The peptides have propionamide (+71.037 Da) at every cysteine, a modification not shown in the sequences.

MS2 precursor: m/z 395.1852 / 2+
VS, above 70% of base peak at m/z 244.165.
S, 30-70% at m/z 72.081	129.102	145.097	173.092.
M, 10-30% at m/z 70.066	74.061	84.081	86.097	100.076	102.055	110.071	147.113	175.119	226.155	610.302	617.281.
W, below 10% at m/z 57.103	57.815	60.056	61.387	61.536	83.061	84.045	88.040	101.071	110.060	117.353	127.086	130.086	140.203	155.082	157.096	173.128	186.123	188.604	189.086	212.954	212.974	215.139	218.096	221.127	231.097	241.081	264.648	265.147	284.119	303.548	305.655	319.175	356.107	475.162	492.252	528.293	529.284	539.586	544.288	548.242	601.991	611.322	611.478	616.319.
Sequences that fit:
1) ATEEDPK [80%]
Observed mass: 788.356 Da
Peak labels: 147.113: y1, 244.165: y2, 617.281: y5, 173.092: b2, 129.102: y1-H2O, 130.086: y1-NH3, 226.155: y2-H2O, 155.082: b2-H2O, 284.119: b3-H2O, 145.097: a2, 70.066: Imm-P, 74.061: Imm-T, 84.045: Imm-E-H2O, 84.081: Imm-K-NH3, 88.040: Imm-D, 102.055: Imm-E

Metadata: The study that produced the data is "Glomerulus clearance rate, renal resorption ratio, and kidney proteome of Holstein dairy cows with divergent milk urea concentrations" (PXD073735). The sample comes from Bos taurus. Recorded for this sample: strain: German Holstein; material: kidney cortex and medulla; medium: total mixed ration, 15% crude protein. Peptides were produced with trypsin as the protease. Mass spectrometer: Q Exactive HF.